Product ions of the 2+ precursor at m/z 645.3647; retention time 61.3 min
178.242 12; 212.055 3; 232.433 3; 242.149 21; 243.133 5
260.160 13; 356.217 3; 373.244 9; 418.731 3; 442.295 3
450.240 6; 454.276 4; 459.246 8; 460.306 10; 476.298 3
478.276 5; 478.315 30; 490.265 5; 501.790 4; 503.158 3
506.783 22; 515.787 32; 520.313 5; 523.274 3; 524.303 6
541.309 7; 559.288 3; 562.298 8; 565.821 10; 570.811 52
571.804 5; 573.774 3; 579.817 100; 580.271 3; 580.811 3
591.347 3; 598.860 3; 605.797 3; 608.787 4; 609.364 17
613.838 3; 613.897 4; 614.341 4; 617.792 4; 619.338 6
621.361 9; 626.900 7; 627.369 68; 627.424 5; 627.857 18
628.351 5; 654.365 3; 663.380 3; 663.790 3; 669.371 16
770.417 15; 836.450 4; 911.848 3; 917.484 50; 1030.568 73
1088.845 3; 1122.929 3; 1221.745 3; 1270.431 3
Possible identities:
1. SPRLSQTFLQL (confidence 0.99)
Theoretical neutral mass: 1288.7139 Da
Mass error: +0.7 ppm
Matched intensity: 60%
Bonds covered: 7 of 10
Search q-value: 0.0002
Precursor neutral mass: 1288.715 Da
Stretches of unproven order: S1-L4
What each peak is: 242.149 y(2)-18; 243.133 y(2)-17; 260.160 y(2); 356.217 y(3)-17; 373.244 y(3); 450.240 b(8)-18^2; 454.276 b(4); 459.246 b(8)^2; 490.265 int. QTFL; 506.783 b(9)-18^2; 515.787 b(9)^2; 520.313 y(4); 541.309 b(5); 570.811 b(10)-18^2; 579.817 b(10)^2; 621.361 y(5); 669.371 b(6); 770.417 b(7); 836.450 y(7); 917.484 b(8); 1030.568 b(9)

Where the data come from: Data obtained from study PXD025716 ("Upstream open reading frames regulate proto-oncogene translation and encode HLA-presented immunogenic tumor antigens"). Sampled organism(s): Homo sapiens. HLA class I immunoaffinity purification with pan-HLA antibody W6/32 from CD34-enriched progenitor cells; peptides separated on 25 cm PepMap nano-LC column, 90 min gradient, Orbitrap Fusion Lumos, data-dependent top-speed CID, m/z 400–650. Conditions of this sample: material: CD34-enriched hematopoietic progenitor cells from mobilized blood; clinical group: benign (no hematological malignancy); extract: HLA class I peptides (W6/32 immunoaffinity); method: nano-LC-MS/MS, Orbitrap Fusion Lumos, CID, positive. These are peptides measured without any protease digest. MS/MS fragmentation: CID.